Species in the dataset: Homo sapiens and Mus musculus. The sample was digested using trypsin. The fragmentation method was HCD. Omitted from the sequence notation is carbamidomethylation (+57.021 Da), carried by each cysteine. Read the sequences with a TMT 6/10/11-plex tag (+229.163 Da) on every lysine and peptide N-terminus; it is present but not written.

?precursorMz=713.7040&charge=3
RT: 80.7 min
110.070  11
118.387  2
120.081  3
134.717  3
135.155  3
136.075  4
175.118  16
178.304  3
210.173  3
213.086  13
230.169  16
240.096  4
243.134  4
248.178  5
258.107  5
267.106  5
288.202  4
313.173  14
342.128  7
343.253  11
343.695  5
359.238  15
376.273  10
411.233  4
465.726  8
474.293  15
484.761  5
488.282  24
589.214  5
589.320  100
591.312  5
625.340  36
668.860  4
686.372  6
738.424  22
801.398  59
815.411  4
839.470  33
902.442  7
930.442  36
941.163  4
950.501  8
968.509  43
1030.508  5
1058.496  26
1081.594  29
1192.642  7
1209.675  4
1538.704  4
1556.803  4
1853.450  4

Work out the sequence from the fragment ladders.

Precursor at m/z 713.7040 and 3+, hence neutral mass 2138.090 Da.

From the C-terminus, the y series, with water plus one proton (19.018) as its origin:
y1 175.118: +156.100 = R
y2 288.202: +113.084 = L/I
y3 359.238: +71.036 = A
y4 488.282: +129.044 = E
y5 625.340: +137.058 = H
y6 738.424: +113.084 = L/I
y7 839.470: +101.046 = T
y8 968.509: +129.039 = E
y9 1081.594: +113.085 = L/I
Last y ion to MH+: 1057.50 = an unresolved gap

b series from the N-terminal end, starting value H+ (1.007):
b1 343.253: +342.246 = L/I with the terminal +229.16
b2 474.293: +131.040 = M
b3 589.320: +115.027 = D
b4 686.372: +97.052 = P
b5 801.398: +115.026 = D
b6 930.442: +129.044 = E
b7 1058.496: +128.054 = Q

The match is IMDPDEQLETLHEALR (calculated mass 2138.088 Da). Note that the steps do not separate L from I.

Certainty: 99%
Peak identities: 110.070 -> immonium H | 175.118 -> y1+ | 213.086 -> DP internal | 230.169 -> whole tag | 240.096 -> EQ-H2O internal | 243.134 -> LE internal | 258.107 -> EQ internal | 267.106 -> HE internal | 288.202 -> y2+ | 313.173 -> y5++ | 342.128 -> PDE internal | 343.253 -> b1+ | 359.238 -> y3+ | 411.233 -> y7-H2O++ | 474.293 -> b2+ | 484.761 -> y8++ | 488.282 -> y4+ | 589.320 -> b3+ | 625.340 -> y5+ | 686.372 -> b4+ | 738.424 -> y6+ | 801.398 -> b5+ | 839.470 -> y7+ | 902.442 -> a6+ | 930.442 -> b6+ | 950.501 -> y8-H2O+ | 968.509 -> y8+ | 1030.508 -> a7+ | 1058.496 -> b7+ | 1081.594 -> y9+